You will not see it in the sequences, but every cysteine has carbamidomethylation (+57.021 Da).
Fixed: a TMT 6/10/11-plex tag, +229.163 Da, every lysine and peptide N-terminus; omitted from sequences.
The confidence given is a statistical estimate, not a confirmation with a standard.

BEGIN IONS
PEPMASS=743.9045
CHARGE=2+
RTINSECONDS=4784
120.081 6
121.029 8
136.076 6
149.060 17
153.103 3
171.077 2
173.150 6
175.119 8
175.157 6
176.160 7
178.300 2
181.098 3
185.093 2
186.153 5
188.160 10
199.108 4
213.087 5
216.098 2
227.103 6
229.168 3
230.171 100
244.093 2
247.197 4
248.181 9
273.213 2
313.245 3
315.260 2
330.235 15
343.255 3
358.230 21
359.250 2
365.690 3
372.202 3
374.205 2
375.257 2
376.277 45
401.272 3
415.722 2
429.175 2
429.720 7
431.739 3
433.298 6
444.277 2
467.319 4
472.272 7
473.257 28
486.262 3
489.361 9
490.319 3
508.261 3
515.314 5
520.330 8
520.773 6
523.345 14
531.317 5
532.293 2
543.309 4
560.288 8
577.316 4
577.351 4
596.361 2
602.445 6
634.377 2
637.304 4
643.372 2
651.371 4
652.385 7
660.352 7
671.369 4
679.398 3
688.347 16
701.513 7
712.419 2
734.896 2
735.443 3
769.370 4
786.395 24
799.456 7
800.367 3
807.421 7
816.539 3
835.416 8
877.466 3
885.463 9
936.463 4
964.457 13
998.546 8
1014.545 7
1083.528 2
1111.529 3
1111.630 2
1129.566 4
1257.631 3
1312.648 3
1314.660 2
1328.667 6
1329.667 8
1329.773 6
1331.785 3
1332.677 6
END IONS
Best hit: QDSQFEFK
Confidence: high
Mods: only the fixed ones
Calculated monoisotopic mass: 1485.7869 Da
Backbone bonds with an ion: 7 of 7
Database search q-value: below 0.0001
Source protein: Membrane-associated guanylate kinase, WW and PDZ domain-containing protein 1 (Magi1, Q6RHR9)
Protein positions: 1113-1120
Species: Mus musculus
Order taken from the database: none
Interpreted peaks: immonium F 120.081; whole tag 230.171; a1 330.235; b1 358.230; y1-NH3 359.250; y1 376.277; b2 473.257; y2 523.345; a3 532.293; b3 560.288; y3-H2O 634.377; y3 652.385; a4 660.352; b4 688.347; prec-H2O++ 734.896; y4 799.456; a5 807.421; b5 835.416; a6 936.463; b6 964.457; y6 1014.545; a7 1083.528; b7 1111.529; y7 1129.566
Further peaks fit a co-eluting peptide: QNAQDVLLK/2 at m/z 743.96, with b2 472.272; y2 489.361; b3 543.309; y3 602.445; b4 671.369; y4 701.513; b5 786.395; y5 816.539; b6 885.463; b7 998.546; b8 1111.630

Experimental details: This sample is of Mus musculus origin. Digestion protease: trypsin. Acquisition instrument: Orbitrap Fusion Lumos.